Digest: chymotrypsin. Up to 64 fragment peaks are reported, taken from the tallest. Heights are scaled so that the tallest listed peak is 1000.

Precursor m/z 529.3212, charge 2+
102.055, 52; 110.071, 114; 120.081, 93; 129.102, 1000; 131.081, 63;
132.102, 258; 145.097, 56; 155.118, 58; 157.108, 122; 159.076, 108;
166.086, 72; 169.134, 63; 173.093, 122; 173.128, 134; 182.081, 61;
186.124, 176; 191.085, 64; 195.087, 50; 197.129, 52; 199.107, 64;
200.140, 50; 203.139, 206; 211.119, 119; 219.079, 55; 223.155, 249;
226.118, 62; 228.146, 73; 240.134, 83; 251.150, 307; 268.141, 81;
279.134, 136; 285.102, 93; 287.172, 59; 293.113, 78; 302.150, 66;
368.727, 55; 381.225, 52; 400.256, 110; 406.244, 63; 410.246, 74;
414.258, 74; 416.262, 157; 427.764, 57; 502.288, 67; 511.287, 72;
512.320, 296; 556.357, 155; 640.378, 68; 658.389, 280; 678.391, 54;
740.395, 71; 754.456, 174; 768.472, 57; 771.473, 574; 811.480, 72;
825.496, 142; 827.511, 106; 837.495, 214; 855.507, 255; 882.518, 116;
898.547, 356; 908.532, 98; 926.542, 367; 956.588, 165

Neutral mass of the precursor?
Multiplying (m/z − 1.00728) by 2 gives a neutral mass of 1056.628 Da.

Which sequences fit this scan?
TGKLRPTTAL
Reliability: 0.99

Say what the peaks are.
[(132.102, "y1"), (203.139, "y2"), (502.288, "y5"), (658.389, "y6"), (771.473, "y7"), (956.588, "y9"), (159.076, "b2"), (287.172, "b3"), (400.256, "b4"), (556.357, "b5"), (754.456, "b7"), (855.507, "b8"), (926.542, "b9"), (640.378, "y6-H2O"), (368.727, "b7-H2O(2+)"), (837.495, "b8-H2O"), (908.532, "b9-H2O"), (131.081, "a2"), (827.511, "a8"), (898.547, "a9")]

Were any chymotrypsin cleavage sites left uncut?
Missed cleavages: 1; C-terminal to L4.